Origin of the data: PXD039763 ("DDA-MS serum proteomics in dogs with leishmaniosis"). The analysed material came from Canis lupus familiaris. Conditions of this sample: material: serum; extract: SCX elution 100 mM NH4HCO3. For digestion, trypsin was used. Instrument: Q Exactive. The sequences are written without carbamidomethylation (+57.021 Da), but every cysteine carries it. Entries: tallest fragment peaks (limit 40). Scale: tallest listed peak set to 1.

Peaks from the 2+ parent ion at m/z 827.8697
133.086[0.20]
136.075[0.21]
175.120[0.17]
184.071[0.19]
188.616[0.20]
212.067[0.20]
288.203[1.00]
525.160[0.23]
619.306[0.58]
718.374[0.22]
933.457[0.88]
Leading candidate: NNDNTYSQVSEDLR, probable, 90%
Matched intensity: 80%; Bonds covered: 5 of 13; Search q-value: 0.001; Precursor neutral mass: 1653.725 Da; Peptide ends: one end was not made by the enzyme; Residues the ladder does not order: N1-Y6, S7-Q8, S10-D12
Fragment matches: immonium Y (136.075), y1 (175.120), b2-17 (212.067), y2 (288.203), y5 (619.306), y6 (718.374), y8 (933.457)